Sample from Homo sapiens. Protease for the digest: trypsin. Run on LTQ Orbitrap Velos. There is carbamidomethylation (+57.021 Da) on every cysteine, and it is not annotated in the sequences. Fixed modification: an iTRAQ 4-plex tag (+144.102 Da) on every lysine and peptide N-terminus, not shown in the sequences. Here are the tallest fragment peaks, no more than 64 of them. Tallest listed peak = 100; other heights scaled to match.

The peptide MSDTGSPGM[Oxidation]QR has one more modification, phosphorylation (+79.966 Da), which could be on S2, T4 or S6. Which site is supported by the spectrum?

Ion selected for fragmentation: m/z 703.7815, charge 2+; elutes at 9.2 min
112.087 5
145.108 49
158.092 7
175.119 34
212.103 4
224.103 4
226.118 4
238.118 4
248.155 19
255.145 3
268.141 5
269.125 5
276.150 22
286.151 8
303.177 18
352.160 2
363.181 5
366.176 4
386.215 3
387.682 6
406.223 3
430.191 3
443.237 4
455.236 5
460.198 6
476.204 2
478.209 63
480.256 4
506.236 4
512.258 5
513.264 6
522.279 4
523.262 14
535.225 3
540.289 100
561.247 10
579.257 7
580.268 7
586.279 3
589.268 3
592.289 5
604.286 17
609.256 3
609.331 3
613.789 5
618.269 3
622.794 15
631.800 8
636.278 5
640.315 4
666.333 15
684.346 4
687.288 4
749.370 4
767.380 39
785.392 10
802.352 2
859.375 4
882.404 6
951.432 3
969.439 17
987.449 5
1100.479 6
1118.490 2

Checked against b4 at 579.257 and b5 at 636.278: S6 fits, no fit for T4. With the modification on S6 there is a fit to b3 at 478.209, b4 at 579.257 and b5 at 636.278; with it on S2 there is not. So it is S6: MSDTGS[Phospho]PGM[Oxidation]QR.

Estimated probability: 99%
Peak labels: 112.087: immonium R-NH3, 145.108: cleaved tag, 158.092: y1-NH3, 175.119: y1, 248.155: a1, 276.150: b1, 286.151: y2-NH3, 303.177: y2, 363.181: b2, 386.215: y3-CH4SO, 443.237: y4-CH4SO, 460.198: b3-H2O, 478.209: b3, 540.289: y5-CH4SO, 561.247: b4-H2O, 579.257: b4, 604.286: y5, 618.269: b5-H2O, 636.278: b5, 802.352: b7-H3PO4, 859.375: b8-H3PO4